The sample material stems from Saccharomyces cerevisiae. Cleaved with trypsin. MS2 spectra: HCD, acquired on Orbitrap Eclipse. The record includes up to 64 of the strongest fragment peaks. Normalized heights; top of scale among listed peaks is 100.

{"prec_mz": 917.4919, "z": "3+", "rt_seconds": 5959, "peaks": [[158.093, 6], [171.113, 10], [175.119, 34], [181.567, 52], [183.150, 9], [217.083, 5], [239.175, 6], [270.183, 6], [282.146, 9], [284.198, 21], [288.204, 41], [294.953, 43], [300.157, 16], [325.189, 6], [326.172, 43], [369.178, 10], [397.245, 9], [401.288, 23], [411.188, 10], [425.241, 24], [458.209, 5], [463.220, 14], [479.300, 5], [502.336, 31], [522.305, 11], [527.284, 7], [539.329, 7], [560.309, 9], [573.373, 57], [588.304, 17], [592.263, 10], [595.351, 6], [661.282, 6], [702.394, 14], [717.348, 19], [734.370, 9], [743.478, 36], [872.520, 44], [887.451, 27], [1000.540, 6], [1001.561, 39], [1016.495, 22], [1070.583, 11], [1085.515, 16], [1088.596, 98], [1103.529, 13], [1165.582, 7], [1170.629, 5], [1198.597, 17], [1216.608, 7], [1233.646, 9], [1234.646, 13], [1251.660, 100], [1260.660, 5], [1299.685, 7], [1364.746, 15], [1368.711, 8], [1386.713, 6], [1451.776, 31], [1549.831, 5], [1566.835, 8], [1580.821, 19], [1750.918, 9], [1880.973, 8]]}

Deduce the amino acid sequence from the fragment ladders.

Charge 3+ and m/z 917.4919 put the neutral mass of the precursor at 2749.454 Da.

y series (read from the C-terminus; start 19.018, water plus a proton):
y1 175.119: +156.101 = R
y2 288.204: +113.085 = L/I
y3 401.288: +113.084 = L/I
y4 502.336: +101.048 = T
y5 573.373: +71.037 = A
y 743.478: +170.105 = a gap that may be A + V, or G + L/I (this step gives no order)
y 872.520: +129.042 = E
y 1001.561: +129.041 = E
y 1088.596: +87.035 = S
y 1251.660: +163.064 = Y
y 1364.746: +113.086 = L/I
y 1451.776: +87.030 = S
y 1580.821: +129.045 = E
y 1750.918: +170.097 = a gap that may be A + V, or G + L/I (this step gives no order)
Last y ion to MH+: 999.54 = a gap, not read here

Beginning at a proton (1.007), read the b ions from the N-terminus:
b2 171.113: +170.106 = a gap that may be A + V, or G + L/I (this step gives no order)
b3 284.198: +113.085 = L/I
b 1000.540: +716.342 = a gap, not read here
b 1299.685: +299.145 = a gap that may be L/I + W (this step gives no order)
b 1386.713: +87.028 = S

Combined: [gap 170.106]L[gap 716.342][gap 170.097]ESLYSEE[gap 170.105]ATLLR. These steps give only the mass of each gap. L is written for L/I.

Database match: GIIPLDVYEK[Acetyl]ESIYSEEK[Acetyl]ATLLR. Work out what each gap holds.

The gap of 170.106 is GI, calculated 170.106.
The gap of 716.342 is PLDVYE, calculated 716.338.
The gap of 170.097 is K[Acetyl], calculated 170.106.
The gap of 170.105 is K[Acetyl], calculated 170.106.
Whole peptide: calculated 2749.443 Da, measured 2749.454.

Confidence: 0.90
Fragment matches:
* 158.09 = y1-NH3
* 171.11 = b2
* 175.12 = y1
* 217.08 = internal ES
* 282.15 = internal EK[Acetyl]-H2O
* 284.20 = b3
* 288.20 = y2
* 300.16 = internal EK[Acetyl]
* 326.17 = internal PLD
* 401.29 = y3
* 425.24 = internal PLDV
* 463.22 = internal YEK[Acetyl]
* 502.34 = y4
* 573.37 = y5
* 588.30 = internal PLDVY
* 592.26 = internal YEK[Acetyl]E
* 717.35 = internal PLDVYE
* 743.48 = y6
* 872.52 = y7
* 1000.54 = b9
* 1001.56 = y8
* 1070.58 = y9-H2O
* 1088.60 = y9
* 1233.65 = y10-H2O
* 1234.65 = y10-H2O M+1
* 1251.66 = y10
* 1299.69 = b11
* 1364.75 = y11
* 1368.71 = b12-H2O
* 1386.71 = b12
* 1451.78 = y12
* 1580.82 = y13
* 1750.92 = y14